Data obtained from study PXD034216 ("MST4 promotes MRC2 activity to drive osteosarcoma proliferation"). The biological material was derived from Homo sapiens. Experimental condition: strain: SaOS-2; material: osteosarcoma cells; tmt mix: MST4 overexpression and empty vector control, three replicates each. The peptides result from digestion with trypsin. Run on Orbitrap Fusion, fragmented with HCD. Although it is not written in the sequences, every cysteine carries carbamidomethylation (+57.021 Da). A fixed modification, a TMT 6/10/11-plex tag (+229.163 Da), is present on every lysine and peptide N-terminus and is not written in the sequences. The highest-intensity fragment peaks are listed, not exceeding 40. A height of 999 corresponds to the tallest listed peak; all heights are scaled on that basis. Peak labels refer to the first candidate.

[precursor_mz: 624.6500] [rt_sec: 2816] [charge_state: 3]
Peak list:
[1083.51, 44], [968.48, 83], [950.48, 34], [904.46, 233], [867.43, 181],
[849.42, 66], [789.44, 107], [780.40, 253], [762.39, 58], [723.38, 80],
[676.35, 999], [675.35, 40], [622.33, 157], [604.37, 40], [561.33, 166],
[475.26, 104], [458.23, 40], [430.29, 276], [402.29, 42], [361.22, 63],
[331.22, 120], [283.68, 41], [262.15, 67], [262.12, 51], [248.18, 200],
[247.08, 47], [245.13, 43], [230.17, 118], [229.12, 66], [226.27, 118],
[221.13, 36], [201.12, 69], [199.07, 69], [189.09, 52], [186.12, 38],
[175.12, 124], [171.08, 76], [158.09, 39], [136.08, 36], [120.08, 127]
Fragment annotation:
175.12 y1 +R
262.15 y2 +S
361.22 y3 +V
475.26 y4 +N
622.33 y5 +F
723.38 y6 +T
780.40 y7 +G
867.43 y8 +S
968.48 y9 +T
1083.51 y10 +D
331.22 b1 +T
430.29 b2 +V
561.33 b3 +M
676.35 b4 +D
789.44 b5 +I
904.46 b6 +D
158.09 y1-17
245.13 y2-17
458.23 y4-17
762.39 y7-18
849.42 y8-18
950.48 y9-18
402.29 a2
171.08 internal TS-18
189.09 internal TS
201.12 internal DI-28
229.12 internal DI
247.08 internal MD
262.12 internal FN
120.08 immonium F
230.17 intact tag
Match: TVMDIDTSGTFNVSR
Probability: 99%
Precursor mass error: -0.9 ppm
Bonds covered: 14 of 14
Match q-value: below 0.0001
Protein match: Peroxisomal 2,4-dienoyl-CoA reductase [(3E)-enoyl-CoA-producing] (DECR2, Q9NUI1)
Species: Homo sapiens
Residues the ladder does not order: none